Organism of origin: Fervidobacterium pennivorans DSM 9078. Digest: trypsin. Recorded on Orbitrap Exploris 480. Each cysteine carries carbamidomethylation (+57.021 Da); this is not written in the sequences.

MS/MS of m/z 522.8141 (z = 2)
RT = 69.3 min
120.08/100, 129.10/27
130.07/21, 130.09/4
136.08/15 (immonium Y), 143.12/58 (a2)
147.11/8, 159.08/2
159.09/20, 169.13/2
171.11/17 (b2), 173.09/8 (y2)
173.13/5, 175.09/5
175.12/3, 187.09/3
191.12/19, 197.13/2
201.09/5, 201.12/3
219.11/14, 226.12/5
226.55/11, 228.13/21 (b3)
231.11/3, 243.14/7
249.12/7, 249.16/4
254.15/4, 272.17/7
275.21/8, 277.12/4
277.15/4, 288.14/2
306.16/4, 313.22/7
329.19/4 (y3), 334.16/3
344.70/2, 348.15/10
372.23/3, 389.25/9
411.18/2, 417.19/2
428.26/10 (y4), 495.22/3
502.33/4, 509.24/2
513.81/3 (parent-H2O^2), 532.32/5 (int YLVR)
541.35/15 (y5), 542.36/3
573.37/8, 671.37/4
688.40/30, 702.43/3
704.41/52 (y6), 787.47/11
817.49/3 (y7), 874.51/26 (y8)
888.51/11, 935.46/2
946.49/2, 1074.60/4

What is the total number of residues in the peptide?
10 residues.

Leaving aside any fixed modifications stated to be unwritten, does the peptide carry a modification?
No, there is none to report.

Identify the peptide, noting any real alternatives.
#1 GIGIYLVRPG: 99%

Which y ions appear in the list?
y2, y3, y4, y5, y6, y7 and y8.